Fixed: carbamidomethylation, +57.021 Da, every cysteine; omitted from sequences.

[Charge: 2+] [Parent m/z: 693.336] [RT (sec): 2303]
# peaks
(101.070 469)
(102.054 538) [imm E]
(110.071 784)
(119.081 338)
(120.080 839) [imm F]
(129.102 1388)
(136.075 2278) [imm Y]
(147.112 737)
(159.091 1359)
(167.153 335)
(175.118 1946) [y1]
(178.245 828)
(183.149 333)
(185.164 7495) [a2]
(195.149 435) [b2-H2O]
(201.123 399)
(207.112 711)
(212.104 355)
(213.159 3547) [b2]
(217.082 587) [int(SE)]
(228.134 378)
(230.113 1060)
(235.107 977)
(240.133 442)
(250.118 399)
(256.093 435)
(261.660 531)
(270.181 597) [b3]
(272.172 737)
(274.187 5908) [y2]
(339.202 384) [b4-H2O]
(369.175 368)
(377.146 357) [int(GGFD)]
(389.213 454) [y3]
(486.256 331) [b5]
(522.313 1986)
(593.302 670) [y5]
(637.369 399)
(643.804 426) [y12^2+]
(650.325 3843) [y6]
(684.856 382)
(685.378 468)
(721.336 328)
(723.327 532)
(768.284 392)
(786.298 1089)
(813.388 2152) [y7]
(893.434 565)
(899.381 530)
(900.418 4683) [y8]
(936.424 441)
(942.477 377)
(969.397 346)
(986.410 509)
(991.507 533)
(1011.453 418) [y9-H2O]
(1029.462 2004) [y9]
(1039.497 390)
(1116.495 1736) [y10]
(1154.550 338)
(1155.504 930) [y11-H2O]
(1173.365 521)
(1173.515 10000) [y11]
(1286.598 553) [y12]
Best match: VLGSESYGGFDVR [high, 99%]
Mods: none | Chemical formula: C61H92N16O21 | Calculated monoisotopic mass: 1384.6623 Da | Precursor neutral mass: 1384.657 Da | Order taken from the database: G9-F10

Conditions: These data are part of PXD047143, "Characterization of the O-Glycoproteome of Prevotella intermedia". organism=Prevotella intermedia ATCC 25611 = DSM 20706. Recorded for this sample: strain: ATCC 25611. Enzyme used for proteolysis: trypsin. Acquisition was done on Orbitrap Fusion Lumos.